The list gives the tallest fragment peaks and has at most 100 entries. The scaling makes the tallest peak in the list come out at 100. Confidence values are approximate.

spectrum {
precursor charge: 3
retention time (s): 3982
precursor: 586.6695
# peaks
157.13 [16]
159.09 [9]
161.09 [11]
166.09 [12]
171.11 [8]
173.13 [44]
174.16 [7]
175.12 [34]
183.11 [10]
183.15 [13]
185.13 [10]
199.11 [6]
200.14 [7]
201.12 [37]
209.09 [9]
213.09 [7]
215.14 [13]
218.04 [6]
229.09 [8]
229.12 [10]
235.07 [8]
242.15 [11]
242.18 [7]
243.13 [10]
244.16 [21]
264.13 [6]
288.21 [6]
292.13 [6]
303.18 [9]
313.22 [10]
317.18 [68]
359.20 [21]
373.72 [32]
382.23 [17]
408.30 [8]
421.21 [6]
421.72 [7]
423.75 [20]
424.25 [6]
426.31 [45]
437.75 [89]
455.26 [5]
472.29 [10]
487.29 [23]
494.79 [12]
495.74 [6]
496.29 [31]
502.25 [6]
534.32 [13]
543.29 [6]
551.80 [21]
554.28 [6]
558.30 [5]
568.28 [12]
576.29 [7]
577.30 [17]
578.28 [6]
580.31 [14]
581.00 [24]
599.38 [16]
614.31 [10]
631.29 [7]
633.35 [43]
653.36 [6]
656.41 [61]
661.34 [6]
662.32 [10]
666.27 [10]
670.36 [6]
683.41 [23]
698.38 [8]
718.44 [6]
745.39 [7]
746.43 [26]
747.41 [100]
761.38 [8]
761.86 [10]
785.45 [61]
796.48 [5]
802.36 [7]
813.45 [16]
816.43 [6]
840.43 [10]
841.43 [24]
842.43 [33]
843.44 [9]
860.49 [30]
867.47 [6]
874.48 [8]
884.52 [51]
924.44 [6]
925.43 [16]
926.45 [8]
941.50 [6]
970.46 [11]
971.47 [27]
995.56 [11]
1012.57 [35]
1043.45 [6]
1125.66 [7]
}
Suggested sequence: RLPEHLQVEGPTLLR (confidence 0.99)
Matched intensity: 46% | Backbone bonds with an ion: 9 of 14 | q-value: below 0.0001 | From protein: Translation initiation factor eIF2B subunit delta (Eif2b4, A0A8C2MHI5) | Residues: 164-178 | Protein's organism: Cricetulus griseus | Neutral mass: 1756.987 Da | Order not shown by the fragments: R1-E4, P11-L13
Explained peaks:
- 171.11: internal PT-CO
- 175.12: y1
- 199.11: internal PT
- 201.12: internal VE-CO
- 215.14: internal TL
- 229.12: internal VE
- 242.15: internal LQ
- 288.21: y2
- 317.18: b5^2+
- 373.72: b6^2+
- 437.75: b7^2+
- 487.29: b8^2+
- 496.29: b4
- 543.29: b9-NH3^2+
- 551.80: b9^2+
- 580.31: b10^2+
- 581.00: parent-NH3^3+
- 599.38: y5
- 633.35: b5
- 656.41: y6
- 670.36: b12-H2O^2+
- 718.44: a6
- 746.43: b6
- 785.45: y7
- 874.48: b7
- 884.52: y8
- 995.56: y9-NH3
- 1012.57: y9
- 1125.66: y10

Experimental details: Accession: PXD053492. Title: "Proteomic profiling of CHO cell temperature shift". The biological material was derived from Cricetulus griseus. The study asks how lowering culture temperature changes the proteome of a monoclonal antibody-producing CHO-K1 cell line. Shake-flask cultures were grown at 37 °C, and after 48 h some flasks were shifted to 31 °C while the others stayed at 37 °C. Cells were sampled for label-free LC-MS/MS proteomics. Conditions of this sample: strain: CHO-K1 (monoclonal antibody producing); material: cells; medium: SFM-II; treatment: 37 °C (no shift). The peptides come from proteins digested with trypsin. Mass spectrometer: Orbitrap Eclipse. Fragmentation method: HCD.